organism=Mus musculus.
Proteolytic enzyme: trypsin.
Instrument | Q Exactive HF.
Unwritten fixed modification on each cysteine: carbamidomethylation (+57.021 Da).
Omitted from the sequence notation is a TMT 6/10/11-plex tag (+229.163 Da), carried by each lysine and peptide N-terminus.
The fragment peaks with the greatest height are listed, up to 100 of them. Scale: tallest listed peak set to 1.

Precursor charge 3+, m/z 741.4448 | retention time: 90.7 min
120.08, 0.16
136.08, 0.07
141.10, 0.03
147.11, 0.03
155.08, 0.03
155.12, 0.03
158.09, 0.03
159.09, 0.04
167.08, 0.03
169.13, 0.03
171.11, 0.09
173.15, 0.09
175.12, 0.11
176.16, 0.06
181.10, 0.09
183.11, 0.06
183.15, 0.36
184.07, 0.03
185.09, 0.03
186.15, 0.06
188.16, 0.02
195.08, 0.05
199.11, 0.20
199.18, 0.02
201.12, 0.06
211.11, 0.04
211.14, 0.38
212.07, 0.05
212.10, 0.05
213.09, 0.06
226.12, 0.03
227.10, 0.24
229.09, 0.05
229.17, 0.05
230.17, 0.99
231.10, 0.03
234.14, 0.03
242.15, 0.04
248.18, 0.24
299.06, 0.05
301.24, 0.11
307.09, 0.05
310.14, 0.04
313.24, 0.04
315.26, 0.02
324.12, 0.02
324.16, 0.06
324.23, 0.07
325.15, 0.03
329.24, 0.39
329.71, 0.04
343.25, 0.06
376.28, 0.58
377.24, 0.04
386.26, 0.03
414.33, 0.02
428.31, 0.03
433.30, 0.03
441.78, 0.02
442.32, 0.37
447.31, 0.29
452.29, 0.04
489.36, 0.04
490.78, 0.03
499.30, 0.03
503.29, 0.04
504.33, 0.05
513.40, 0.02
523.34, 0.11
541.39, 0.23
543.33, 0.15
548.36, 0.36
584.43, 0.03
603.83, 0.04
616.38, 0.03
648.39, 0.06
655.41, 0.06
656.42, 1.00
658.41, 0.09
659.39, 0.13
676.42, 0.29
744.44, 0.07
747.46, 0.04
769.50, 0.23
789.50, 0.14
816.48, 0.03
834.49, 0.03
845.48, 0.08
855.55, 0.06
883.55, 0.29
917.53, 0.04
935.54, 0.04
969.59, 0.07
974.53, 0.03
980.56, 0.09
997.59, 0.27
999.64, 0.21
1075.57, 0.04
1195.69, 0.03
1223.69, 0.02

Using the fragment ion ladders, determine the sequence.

The precursor ion (m/z 741.4448, charge 3+) has a neutral mass of 2221.313 Da.

Take water plus a proton (19.018) as the start and read the y series from the C-terminus:
y1 376.28: +357.26 = K(+229.16)
y2 447.31: +71.03 = A
y3 548.36: +101.05 = T
y4 676.42: +128.06 = Q
y5 789.50: +113.08 = L/I
y7 999.64: +210.14 = a gap that fits L/I + P (order open)
From: last y ion; to: whole peptide (MH+); difference: 1222.68 = unidentified residues

The b series is read from the N-terminus and starts from a proton (1.007):
b1 329.24: +328.23 = V with the terminal +229.16
b2 442.32: +113.08 = L/I
b3 541.39: +99.07 = V
b4 656.42: +115.03 = D
b5 769.50: +113.08 = L/I
b6 883.55: +114.05 = N
b7 997.59: +114.04 = N
b9 1223.69: +226.10 = a gap that fits E + P (order open)

These steps get as far as VLVDLNN<226.10><210.14>LQTAK, leaving the gaps open. L is written for L/I.

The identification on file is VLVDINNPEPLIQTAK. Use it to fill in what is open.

PE weighs 226.095, for the gap of 226.10.
PL weighs 210.137, for the gap of 210.14.
Peptide mass: 2221.309 Da (calculated).

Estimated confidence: secure
Fragment matches: y1 (376.28); y2 (447.31); y3 (548.36); y4 (676.42); y5 (789.50); y7 (999.64); b1 (329.24); b2 (442.32); b3 (541.39); b4 (656.42); b5 (769.50); b6 (883.55); b7 (997.59); b9 (1223.69); y4-H2O (658.41); y4-NH3 (659.39); y4-H2O^2 (329.71); b7-NH3 (980.56); a1 (301.24); a2 (414.33); a3 (513.40); a6 (855.55); a7 (969.59); a9 (1195.69); int. PL-CO (183.15); int. PE-CO (199.11); int. PL (211.14); int. NP (212.10); int. PE (227.10); int. NN (229.09); int. IQ (242.15); int. PEP (324.16); int. PLI (324.23); int. PLIQ (452.29); intact tag (230.17)